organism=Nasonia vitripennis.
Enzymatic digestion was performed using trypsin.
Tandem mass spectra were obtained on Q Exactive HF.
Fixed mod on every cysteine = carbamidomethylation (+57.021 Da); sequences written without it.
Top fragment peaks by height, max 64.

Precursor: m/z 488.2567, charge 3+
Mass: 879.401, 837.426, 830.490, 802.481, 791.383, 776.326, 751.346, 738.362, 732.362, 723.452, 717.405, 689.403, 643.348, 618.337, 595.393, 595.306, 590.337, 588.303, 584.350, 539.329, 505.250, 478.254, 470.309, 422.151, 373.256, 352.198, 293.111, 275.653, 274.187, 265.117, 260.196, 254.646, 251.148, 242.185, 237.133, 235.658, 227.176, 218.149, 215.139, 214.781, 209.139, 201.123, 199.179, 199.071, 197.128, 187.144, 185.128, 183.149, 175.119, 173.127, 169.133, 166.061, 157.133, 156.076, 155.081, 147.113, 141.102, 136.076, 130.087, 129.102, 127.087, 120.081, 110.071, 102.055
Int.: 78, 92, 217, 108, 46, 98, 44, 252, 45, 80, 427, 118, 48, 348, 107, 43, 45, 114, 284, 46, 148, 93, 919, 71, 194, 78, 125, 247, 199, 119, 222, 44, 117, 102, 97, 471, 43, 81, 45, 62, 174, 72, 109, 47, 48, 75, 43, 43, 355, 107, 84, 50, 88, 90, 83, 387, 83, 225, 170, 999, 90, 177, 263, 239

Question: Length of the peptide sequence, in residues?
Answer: It contains 12 residues.

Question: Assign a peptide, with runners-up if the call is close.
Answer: IKYEESENPVVR
Assignment confidence: 0.99
Next best: nothing close

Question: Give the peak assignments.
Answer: y1 (175.119) | y2 (274.187) | y3 (373.256) | y4 (470.309) | y4 2+ (235.658) | y5 (584.350) | b2 (242.185) | b7 (879.401) | b6-H2O (732.362) | imm(E) (102.055) | imm(Y) (136.076)